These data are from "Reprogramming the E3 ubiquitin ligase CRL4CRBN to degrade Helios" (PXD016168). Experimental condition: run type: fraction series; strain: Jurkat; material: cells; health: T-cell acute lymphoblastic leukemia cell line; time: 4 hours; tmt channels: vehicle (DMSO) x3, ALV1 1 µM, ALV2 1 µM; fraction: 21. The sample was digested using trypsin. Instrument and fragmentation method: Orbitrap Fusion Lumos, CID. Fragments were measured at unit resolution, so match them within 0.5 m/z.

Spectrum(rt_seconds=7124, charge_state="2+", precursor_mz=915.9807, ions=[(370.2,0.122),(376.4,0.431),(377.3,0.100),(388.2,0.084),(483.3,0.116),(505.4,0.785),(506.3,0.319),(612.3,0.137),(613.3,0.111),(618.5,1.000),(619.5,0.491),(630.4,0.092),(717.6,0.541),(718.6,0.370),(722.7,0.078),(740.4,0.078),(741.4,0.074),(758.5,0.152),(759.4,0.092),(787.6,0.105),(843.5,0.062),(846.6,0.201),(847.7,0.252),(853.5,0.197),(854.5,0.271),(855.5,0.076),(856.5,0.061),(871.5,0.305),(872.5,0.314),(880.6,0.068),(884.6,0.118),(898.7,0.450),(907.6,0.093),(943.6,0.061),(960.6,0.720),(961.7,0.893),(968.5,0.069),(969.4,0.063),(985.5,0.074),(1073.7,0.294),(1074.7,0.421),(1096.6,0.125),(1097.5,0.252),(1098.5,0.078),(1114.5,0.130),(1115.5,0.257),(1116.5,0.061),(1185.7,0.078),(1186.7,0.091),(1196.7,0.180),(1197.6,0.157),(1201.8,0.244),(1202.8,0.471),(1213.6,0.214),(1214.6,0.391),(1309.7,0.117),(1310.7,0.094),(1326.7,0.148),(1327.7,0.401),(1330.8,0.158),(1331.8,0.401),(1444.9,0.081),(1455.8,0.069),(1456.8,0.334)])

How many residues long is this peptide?
It has 13 residues.

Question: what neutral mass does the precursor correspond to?
Neutral mass: 1829.947 Da; formula: (m/z − 1.00728) × 2.

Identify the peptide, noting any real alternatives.
EEEIEQLNEVIEK(+229.16) - 99%

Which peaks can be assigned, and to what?
376.4 -> y1 | 505.4 -> y2 | 618.5 -> y3 | 717.6 -> y4 | 846.6 -> y5 | 960.6 -> y6 | 1073.7 -> y7 | 1201.8 -> y8 | 1330.8 -> y9 | 722.7 -> y10 2+ | 388.2 -> b3 | 630.4 -> b5 | 758.5 -> b6 | 871.5 -> b7 | 985.5 -> b8 | 1114.5 -> b9 | 1213.6 -> b10 | 1326.7 -> b11 | 1455.8 -> b12 | 943.6 -> y6-NH3 | 370.2 -> b3-H2O | 483.3 -> b4-H2O | 612.3 -> b5-H2O | 740.4 -> b6-H2O | 853.5 -> b7-H2O | 854.5 -> b7-NH3 | 968.5 -> b8-NH3 | 1096.6 -> b9-H2O | 1097.5 -> b9-NH3 | 1196.7 -> b10-NH3 | 1309.7 -> b11-NH3 | 843.5 -> a7 | 1185.7 -> a10 | 377.3 -> y1 13C | 506.3 -> y2 13C | 619.5 -> y3 13C | 759.4 -> b6 13C | 855.5 -> b7-NH3 13C | 1098.5 -> b9-NH3 13C | 1197.6 -> b10-NH3 13C | 1310.7 -> b11-NH3 13C